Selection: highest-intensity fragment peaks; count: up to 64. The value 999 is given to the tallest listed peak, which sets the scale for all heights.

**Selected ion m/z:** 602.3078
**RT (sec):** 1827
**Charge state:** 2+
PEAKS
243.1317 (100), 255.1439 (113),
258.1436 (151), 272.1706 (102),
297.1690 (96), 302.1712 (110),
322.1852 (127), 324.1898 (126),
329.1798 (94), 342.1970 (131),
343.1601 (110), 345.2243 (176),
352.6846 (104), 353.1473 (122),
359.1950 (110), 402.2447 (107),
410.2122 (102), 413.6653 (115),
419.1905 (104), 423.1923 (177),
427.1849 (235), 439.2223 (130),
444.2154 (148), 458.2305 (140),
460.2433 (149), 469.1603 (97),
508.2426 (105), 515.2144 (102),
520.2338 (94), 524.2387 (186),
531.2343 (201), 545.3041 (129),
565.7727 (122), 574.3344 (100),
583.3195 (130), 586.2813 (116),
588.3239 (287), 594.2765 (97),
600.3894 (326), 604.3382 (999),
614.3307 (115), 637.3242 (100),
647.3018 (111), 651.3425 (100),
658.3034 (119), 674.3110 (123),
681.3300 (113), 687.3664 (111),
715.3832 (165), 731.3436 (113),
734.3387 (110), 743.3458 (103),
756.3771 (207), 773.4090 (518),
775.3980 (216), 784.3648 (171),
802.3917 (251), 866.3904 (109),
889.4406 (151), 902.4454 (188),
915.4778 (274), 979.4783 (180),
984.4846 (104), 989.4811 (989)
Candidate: TLSEGQWVQR (prob. 0.99)
PTMs: none
Monoisotopic mass: 1202.6044 Da
Mass error: -2.8 ppm
Intensity explained: 23%
Cleavages seen: 5 of 9
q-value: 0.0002
Order not shown by the fragments: T1-L2, G5-Q6, V8-R10
Marked peaks: 402.2447 [y3], 588.3239 [y4], 773.4090 [y6], 902.4454 [y7], 989.4811 [y8], 302.1712 [b3], 756.3771 [y6-NH3], 784.3648 [b7-H2O]

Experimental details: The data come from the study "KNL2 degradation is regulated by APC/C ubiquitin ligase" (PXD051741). The biological source of the sample is Arabidopsis thaliana. Sample details: extract: IgG bead affinity purification, in-gel tryptic digest. The proteins had been digested by trypsin. Which instrument? maXis.